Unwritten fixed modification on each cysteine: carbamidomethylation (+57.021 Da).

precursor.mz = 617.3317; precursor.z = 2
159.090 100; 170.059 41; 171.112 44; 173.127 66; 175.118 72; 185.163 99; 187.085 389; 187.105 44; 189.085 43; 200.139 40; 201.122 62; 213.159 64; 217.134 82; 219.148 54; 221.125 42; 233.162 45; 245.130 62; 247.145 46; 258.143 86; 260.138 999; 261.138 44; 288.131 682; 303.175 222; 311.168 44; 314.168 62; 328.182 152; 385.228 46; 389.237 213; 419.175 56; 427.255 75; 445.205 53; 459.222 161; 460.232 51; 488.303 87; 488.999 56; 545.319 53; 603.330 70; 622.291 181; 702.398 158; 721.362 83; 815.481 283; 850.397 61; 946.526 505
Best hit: TWMLVDVLEK (confidence 0.99)
Modified residues: none | Formula: C57H92N12O16S | Calculated mass: 1232.6475 Da | Error: +1.1 ppm | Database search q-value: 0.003 | Order taken from the database: T1-W2, L8-K10
Labelled peaks: W immonium = 159.09, int LV-CO = 185.16, int LV = 213.16, int ML-CO = 217.13, int ML = 245.13, y2-H2O = 258.14, a2 = 260.14, b2 = 288.13, int VDV = 314.17, int LVD = 328.18, y3 = 389.24, b3 = 419.18, int LVDV = 427.26, int MLVD = 459.22, y4 = 488.30, y5 = 603.33, y6 = 702.40, y7 = 815.48, y8 = 946.53

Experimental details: Enzyme used for proteolysis: trypsin. Source instrument: Q Exactive.